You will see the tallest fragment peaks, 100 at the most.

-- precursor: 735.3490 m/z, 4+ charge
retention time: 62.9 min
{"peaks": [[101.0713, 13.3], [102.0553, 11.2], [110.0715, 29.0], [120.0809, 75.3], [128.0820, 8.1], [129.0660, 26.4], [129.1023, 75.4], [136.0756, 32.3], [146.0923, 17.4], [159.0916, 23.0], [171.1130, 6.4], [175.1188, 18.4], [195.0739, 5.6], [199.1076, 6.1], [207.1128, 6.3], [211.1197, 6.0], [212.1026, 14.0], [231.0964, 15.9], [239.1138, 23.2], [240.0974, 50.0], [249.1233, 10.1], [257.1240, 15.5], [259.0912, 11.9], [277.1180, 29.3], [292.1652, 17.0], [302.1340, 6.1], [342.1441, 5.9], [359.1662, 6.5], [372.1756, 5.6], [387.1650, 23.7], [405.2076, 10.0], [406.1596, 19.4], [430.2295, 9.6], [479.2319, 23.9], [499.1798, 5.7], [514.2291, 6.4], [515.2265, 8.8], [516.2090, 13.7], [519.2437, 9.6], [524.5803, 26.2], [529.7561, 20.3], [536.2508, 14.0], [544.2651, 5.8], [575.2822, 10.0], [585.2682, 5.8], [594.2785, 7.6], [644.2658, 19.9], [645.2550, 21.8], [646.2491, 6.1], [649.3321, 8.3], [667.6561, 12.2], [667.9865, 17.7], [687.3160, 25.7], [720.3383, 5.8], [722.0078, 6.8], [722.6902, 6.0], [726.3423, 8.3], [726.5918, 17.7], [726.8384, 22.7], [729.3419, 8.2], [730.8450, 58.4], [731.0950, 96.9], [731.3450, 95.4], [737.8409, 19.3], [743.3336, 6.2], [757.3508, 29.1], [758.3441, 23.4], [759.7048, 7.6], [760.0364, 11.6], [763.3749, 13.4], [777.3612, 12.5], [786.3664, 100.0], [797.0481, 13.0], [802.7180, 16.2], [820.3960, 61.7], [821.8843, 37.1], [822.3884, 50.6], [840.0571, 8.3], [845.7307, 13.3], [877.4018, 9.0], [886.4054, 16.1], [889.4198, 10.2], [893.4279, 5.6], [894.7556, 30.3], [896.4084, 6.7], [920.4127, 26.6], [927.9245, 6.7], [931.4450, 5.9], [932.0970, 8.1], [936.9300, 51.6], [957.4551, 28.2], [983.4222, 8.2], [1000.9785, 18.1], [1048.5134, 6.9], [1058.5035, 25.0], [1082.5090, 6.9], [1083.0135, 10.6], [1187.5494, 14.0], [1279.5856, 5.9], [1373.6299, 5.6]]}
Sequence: QQFEELYKTEAPTWETHGNLMTER 99%
Modifications: none; Molecular formula: C129H192N34O43S; Calculated mass: 2937.3603 Da; Intensity explained: 82%; Protein: Nucleoporin NUP188 (NUP188, Q5SRE5); Location: 175-198
Marked peaks: 101.0713 a1; 102.0553 imm(E); 110.0715 imm(H); 120.0809 imm(F); 136.0756 imm(Y); 159.0916 imm(W); 171.1130 internal PT-CO; 175.1188 y1; 199.1076 internal PT; 231.0964 internal TE; 239.1138 b2-H2O; 240.0974 b2-NH3; 249.1233 internal FE-CO; 257.1240 b2; 259.0912 internal EE; 277.1180 internal FE; 292.1652 internal YK; 302.1340 internal TEA; 372.1756 internal EEL; 387.1650 b3-NH3; 405.2076 y3; 406.1596 internal FEE; 430.2295 internal KTEA; 479.2319 y8^2+; 514.2291 internal PTWE; 515.2265 b4-H2O; 516.2090 b4-NH3; 519.2437 internal FEEL; 524.5803 y13^3+; 529.7561 y9^2+; 536.2508 y4; 575.2822 b9-H2O^2+; 585.2682 y10-H2O^2+; 594.2785 y10^2+; 644.2658 b5-H2O; 645.2550 b5-NH3; 649.3321 y5; 667.6561 y17^3+; 667.9865 y17^3+ iso1; 687.3160 y11^2+; 722.0078 y18^3+; 730.8450 prec-H2O^4+; 731.0950 prec-NH3^4+; 731.3450 prec-NH3^4+ iso1; 737.8409 y12^2+; 757.3508 b6-H2O; 759.7048 y19^3+; 760.0364 y19^3+ iso1; 763.3749 y6; 777.3612 y13-H2O^2+; 786.3664 y13^2+; 802.7180 y20^3+; 820.3960 y7; 821.8843 y14^2+; 822.3884 y14^2+ iso1; 845.7307 y21^3+; 877.4018 y15-H2O^2+; 886.4054 y15^2+; 894.7556 y22^3+; 920.4127 b7-H2O; 927.9245 y16-H2O^2+; 936.9300 y16^2+; 957.4551 y8; 1000.9785 y17^2+; 1048.5134 b8-H2O; 1058.5035 y9; 1082.5090 y18^2+; 1083.0135 y18^2+ iso1; 1187.5494 y10; 1279.5856 b10-NH3; 1373.6299 y11

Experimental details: The specimen is from Homo sapiens. Conditions of this sample: extract: whole proteome; method: triplex SILAC (light/medium/heavy), basic reversed-phase fractionation, Q Exactive; silac mix: light DMSO, medium lenalidomide 1 uM, heavy lenalidomide 10 uM; fraction: 05. Cleaved with trypsin. Fragmented using HCD.